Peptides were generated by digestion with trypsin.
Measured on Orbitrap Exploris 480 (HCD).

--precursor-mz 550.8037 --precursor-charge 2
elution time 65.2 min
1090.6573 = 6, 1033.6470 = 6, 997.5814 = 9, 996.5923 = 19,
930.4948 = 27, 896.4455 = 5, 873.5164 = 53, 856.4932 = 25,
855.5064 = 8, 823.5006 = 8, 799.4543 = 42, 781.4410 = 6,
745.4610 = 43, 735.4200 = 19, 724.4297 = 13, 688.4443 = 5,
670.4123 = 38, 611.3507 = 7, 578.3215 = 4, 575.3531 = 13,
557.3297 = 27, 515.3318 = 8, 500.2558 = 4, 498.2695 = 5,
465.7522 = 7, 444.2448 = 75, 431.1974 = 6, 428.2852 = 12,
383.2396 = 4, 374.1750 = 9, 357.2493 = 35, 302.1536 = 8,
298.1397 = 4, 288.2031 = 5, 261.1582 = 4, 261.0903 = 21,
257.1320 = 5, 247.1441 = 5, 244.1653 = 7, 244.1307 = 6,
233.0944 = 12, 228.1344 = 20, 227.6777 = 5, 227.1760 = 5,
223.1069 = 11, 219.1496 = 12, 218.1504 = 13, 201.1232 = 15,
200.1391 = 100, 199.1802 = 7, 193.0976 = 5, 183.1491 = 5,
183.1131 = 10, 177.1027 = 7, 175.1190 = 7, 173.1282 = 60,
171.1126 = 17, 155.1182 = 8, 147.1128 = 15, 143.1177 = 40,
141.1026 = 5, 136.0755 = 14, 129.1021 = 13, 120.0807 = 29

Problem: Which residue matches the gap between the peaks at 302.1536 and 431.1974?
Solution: Here the gap is 129.0438, a match for glutamate (E) with its residue mass of 129.0426.

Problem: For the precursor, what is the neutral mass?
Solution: First m/z − 1.00728, then × 2: 1099.593 Da.

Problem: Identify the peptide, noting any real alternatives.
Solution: GLMELLPEAK
Estimated confidence: 99%
Next best: -

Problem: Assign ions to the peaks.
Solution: 129.1021 y1-H2O, 143.1177 a2, 147.1128 y1, 171.1126 b2, 200.1391 y2-H2O, 201.1232 y2-NH3, 218.1504 y2, 298.1397 internal-PEA, 302.1536 b3, 374.1750 internal-LME, 431.1974 b4, 444.2448 y4, 465.7522 y8 2+, 557.3297 y5, 670.4123 y6, 781.4410 y7-H2O, 799.4543 y7, 930.4948 y8
Probably mixed in: TVSGVNGPLVILDHVK [z=3] - 383.2396 y3, 498.2695 y4, 611.3507 y5, 823.5006 y7, 1033.6470 y9, 1090.6573 y10